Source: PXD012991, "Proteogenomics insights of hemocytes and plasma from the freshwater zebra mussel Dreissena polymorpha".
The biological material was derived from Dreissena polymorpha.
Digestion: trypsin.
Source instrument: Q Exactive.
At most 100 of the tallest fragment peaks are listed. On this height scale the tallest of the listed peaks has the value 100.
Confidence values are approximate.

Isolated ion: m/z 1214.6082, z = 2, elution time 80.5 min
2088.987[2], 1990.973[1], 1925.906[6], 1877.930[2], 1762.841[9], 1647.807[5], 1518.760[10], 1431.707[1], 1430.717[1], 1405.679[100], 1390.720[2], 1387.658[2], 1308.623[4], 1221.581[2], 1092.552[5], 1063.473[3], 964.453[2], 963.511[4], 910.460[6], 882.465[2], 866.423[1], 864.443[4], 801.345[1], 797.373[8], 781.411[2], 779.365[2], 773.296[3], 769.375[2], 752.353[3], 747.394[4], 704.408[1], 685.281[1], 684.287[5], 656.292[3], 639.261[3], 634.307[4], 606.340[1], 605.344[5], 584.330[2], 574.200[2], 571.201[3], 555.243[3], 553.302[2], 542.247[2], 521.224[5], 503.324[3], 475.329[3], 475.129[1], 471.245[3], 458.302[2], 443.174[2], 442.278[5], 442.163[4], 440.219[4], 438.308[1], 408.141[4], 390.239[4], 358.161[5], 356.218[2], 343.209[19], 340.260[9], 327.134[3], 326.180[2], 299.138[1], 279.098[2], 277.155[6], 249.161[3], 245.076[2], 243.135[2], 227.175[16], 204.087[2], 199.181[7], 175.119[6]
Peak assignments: y_1 +R at 175.119 | y_3 +PA at 343.209 | y_4 +V at 442.278 | y_5 +Y at 605.344 | y_6 +V at 704.408 | y_7 +C(+57.02) at 864.443 | y_8 +V at 963.511 | y_9 +E at 1092.552 | y_10 +E at 1221.581 | y_11 +S at 1308.623 | y_12 +P at 1405.679 | y_13 +I at 1518.760 | y_14 +E at 1647.807 | y_15 +D at 1762.841 | y_16 +Y at 1925.906 | y_17 +Y at 2088.987 | b_2 +LI at 227.175 | b_3 +L at 340.260 | b_4 +Y at 503.324 | b_6 +YD at 781.411 | b_7 +E at 910.460 | y_3-NH3 at 326.180 | y_12-H2O at 1387.658 | a_2 at 199.181 | a_4 at 475.329 | a_7 at 882.465 | internal EI at 243.135 | internal DE at 245.076 | internal LY-CO at 249.161 | internal LY at 277.155 | internal YD at 279.098 | internal YY-CO at 299.138 | internal YY at 327.134 | internal DEI at 358.161 | internal ILY at 390.239 | internal YDE at 408.141 | internal LYY at 440.219 | internal YYD at 442.163 | internal YDEI at 521.224 | internal PSEEV at 542.247 | internal ILYY at 553.302 | internal LYYD at 555.243 | internal YYDE at 571.201
Best hit: LILYYDEIPSEEVC(+57.02)VYVPAR, 0.99
Mods: carbamidomethylation on C14 | Cleavages seen: 17 of 19 | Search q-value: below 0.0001 | Protein's organism: Dreissena polymorpha | Observed mass: 2427.202 Da | Stretches of unproven order: P18-A19